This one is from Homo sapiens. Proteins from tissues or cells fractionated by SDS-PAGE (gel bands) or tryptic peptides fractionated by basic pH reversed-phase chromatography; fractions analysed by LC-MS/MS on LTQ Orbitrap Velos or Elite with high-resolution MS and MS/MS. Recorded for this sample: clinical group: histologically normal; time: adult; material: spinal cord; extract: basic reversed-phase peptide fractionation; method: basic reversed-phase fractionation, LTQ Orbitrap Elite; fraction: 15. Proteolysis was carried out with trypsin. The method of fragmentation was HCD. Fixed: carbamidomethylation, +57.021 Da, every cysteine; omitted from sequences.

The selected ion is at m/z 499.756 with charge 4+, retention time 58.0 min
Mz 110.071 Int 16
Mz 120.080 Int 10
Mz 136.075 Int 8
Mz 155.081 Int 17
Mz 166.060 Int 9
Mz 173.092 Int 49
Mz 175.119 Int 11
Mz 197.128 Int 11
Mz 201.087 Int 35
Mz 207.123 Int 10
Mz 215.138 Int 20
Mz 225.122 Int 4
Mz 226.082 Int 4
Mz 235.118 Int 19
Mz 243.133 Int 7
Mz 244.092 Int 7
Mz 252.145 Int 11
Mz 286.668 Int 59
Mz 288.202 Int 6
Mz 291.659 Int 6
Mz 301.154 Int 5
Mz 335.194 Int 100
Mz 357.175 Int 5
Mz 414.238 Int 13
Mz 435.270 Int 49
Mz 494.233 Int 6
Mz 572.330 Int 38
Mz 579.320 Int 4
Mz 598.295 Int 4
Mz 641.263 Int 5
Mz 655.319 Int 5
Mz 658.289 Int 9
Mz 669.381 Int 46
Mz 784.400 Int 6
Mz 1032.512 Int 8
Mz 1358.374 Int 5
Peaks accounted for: imm H 110.071; imm F 120.080; a2 173.092; y1 175.119; b2 201.087; internal-PH-CO 207.123; internal-EI-CO 215.138; internal-EI-H2O 225.122; internal-PH 235.118; internal-EI 243.133; y4^2 286.668; y2 288.202; y5^2 335.194; y3 435.270; y4 572.330; b10-NH3^2 598.295; y5 669.381
First choice: AEIEN[+0.9840]LHRTFDPHFLR (98%)
PTMs: deamidation on N5; Elemental formula: C90H134N26O26; Calculated monoisotopic mass: 1994.9963 Da; Share of listed intensity explained: 77%; Protein match: Myelin-oligodendrocyte glycoprotein (MOG, Q16653); Protein positions: 188-203; Species: Homo sapiens; Stretches of unproven order: A1-E2, I3-D11